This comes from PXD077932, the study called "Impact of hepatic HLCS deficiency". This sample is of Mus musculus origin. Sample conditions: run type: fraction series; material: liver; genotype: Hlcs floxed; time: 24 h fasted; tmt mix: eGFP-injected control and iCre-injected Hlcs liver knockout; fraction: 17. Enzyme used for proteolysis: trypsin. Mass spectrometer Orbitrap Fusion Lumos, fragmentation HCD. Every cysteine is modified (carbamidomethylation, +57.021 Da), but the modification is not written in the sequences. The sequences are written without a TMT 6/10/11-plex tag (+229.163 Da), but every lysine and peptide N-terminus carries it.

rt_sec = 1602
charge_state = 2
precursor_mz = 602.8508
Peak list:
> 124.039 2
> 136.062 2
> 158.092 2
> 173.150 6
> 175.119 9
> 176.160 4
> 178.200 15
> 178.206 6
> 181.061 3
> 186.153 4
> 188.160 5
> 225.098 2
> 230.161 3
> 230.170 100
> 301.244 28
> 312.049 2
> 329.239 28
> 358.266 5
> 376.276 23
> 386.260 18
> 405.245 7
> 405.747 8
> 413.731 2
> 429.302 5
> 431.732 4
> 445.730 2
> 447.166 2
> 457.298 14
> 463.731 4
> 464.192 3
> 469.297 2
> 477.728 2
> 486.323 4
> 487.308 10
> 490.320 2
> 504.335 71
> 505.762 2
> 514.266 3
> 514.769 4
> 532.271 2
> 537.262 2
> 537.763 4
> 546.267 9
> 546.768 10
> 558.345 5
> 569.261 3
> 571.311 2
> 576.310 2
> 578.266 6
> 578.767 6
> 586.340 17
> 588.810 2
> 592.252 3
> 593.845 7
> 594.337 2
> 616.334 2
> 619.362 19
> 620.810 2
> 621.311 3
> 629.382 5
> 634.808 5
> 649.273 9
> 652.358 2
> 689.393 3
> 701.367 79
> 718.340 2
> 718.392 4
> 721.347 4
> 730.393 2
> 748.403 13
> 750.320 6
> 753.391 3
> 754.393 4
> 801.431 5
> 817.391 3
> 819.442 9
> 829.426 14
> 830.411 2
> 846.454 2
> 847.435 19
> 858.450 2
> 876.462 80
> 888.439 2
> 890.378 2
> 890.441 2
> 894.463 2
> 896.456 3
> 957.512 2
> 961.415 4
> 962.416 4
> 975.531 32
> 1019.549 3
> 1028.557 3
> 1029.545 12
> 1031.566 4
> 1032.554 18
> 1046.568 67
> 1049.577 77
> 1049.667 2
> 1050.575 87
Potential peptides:
- VGAEDQK | 99%
Chemical formula: C46[13C]8H91N11[15N]2O17
Theoretical neutral mass: 1203.6865 Da
Mass error: +0.5 ppm
Explained intensity: 50%
Protein's organism: Mus musculus
Observed mass: 1203.687 Da
Residues the ladder does not order: none
Peaks accounted for: 230.17 -> tag ion, 876.46 -> y6+, 701.37 -> b5+, 504.34 -> y2+, 301.24 -> a1+, 329.24 -> b1+, 376.28 -> y1+, 619.36 -> y3+, 386.26 -> b2+, 586.34 -> b4+, 457.30 -> b3+, 829.43 -> b6+, 748.40 -> y4+, 487.31 -> y2-NH3+, 819.44 -> y5+, 593.85 -> precursor-H2O++, 558.35 -> a4+, 358.27 -> a2+, 429.30 -> a3+, 801.43 -> y5-H2O+, 486.32 -> y2-H2O+, 594.34 -> precursor-NH3++, 858.45 -> y6-H2O+, 730.39 -> y4-H2O+